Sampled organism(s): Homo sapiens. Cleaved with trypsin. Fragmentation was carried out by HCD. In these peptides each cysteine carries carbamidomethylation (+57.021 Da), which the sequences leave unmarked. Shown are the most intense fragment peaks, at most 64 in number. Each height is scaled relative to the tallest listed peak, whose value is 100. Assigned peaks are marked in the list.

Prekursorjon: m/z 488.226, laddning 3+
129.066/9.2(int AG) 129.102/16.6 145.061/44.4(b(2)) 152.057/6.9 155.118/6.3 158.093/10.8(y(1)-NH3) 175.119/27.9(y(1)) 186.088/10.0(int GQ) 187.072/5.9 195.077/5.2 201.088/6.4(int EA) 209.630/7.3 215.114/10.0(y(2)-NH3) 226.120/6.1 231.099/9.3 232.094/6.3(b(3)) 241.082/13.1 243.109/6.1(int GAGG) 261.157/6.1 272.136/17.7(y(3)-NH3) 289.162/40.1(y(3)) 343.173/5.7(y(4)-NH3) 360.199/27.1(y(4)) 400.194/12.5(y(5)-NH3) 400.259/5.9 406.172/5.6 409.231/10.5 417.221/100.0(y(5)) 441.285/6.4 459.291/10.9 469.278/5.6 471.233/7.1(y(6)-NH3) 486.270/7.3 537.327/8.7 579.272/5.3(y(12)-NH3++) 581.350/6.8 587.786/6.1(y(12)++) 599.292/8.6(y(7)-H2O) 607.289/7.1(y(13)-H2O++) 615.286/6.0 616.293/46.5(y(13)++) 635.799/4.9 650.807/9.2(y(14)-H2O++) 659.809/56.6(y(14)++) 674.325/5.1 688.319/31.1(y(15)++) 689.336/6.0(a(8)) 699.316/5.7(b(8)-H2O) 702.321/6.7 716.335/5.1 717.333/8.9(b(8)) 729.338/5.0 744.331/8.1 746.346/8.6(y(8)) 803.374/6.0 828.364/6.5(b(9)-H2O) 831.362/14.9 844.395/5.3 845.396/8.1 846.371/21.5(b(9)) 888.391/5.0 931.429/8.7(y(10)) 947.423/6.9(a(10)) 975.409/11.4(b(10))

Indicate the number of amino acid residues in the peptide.
The peptide is 16 residues long.

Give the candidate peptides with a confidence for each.
1) SGSGSRGQEEAGAGGR - 0.99

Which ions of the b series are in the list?
b2, b3, b8, b9 and b10.

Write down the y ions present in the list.
y1, y3, y4, y5, y8, y10, y12, y13, y14 and y15.

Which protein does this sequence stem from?
Acetyl-coenzyme A synthetase, cytoplasmic (ACSS2, Q9NR19), residues 10 to 25.

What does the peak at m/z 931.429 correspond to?
m/z 931.429 is labelled y(10), which refers to the last 10 residues (GQEEAGAGGR), charge 1+.